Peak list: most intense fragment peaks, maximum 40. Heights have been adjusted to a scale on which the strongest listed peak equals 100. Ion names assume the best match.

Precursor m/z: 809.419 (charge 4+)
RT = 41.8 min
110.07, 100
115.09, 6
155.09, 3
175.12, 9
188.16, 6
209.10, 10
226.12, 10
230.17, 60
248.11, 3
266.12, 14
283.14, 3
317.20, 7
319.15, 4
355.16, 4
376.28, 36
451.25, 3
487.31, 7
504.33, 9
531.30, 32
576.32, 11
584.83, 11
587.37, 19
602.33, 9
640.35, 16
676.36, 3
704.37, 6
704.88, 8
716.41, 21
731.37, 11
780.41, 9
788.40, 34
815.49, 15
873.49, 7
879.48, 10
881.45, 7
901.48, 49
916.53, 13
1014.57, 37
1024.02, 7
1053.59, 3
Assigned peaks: y1 (376.28) | y2 (504.33) | y4 (780.41) | y5 (879.48) | b1 (317.20) | b3 (531.30) | b4 (602.33) | b5 (731.37) | b6 (788.40) | b7 (901.48) | b8 (1014.57) | b9++ (576.32) | b10++ (640.35) | b12++ (704.37) | b15++ (881.45) | b18++ (1024.02) | y2-NH3 (487.31) | y3-CH4SO (587.37) | y4-CH4SO (716.41) | y5-CH4SO (815.49) | y6-CH4SO (916.53) | y7-CH4SO (1053.59) | a7 (873.49) | internal-AH (209.10) | internal-PQ (226.12) | internal-HQ (266.12) | internal-GPQ (283.14) | internal-PQE (355.16) | Imm-H (110.07) | intact tag (230.17) | b12++ isotope (704.88)
Call: (tmt)-SVDAEGLLHQAGPQELGDAHTVEM(ox)QK(tmt)
Conf.: 0.99
Runners-up: none in contention
Modifications: a TMT 6/10/11-plex tag on the N-terminus, oxidation on M24 and a TMT 6/10/11-plex tag on K26
Calculated monoisotopic mass: 3233.6392 Da
Bond coverage: 16 of 25
From protein: Pericentrin (Pcnt, P48725)
Species: Mus musculus
Neutral mass: 3233.647 Da
Residues the ladder does not order: V2-D3, A11-G12, P13-E15, L16-D18, A19-T21, E23-M24

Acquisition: This sample is of Mus musculus origin. The sample: strain: C57BL/6 background; material: tibialis anterior muscle; health: mixed: healthy and Duchenne muscular dystrophy models; time: 80 weeks of age; multiplexed genotypes: wild type, mdx, mdx52 (3 mice each); fraction: IEF fraction 45. Proteins were subjected to digestion with trypsin. MS/MS on Q Exactive, fragmentation by HCD.